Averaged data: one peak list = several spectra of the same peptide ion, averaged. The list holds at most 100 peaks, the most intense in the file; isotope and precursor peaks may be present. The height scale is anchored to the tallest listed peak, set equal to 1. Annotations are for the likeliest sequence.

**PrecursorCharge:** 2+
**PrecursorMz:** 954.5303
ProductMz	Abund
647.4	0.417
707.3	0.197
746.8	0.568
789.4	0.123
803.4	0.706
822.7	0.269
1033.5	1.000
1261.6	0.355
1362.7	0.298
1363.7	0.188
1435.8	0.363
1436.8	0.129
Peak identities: 647.4 = b4 | 707.3 = y7 | 1033.5 = b8 | 1261.6 = y13 | 1362.7 = y14 | 1363.7 = y14 M+1 | 1435.8 = b12 | 1436.8 = b12 M+1
Candidate: [+304.2054]-AAVTPAFAPAYAGINGL (fairly confident, 90%)
Explained intensity: 64%
Protein's organism: Arabidopsis thaliana
Order not shown by the fragments: A1-V3, P5-A8, P9-A10, Y11-A12, G13-L17

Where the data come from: organism=Arabidopsis thaliana. Peptide fragmentation: CID. Fragments were measured at unit resolution, so match them within 0.5 m/z.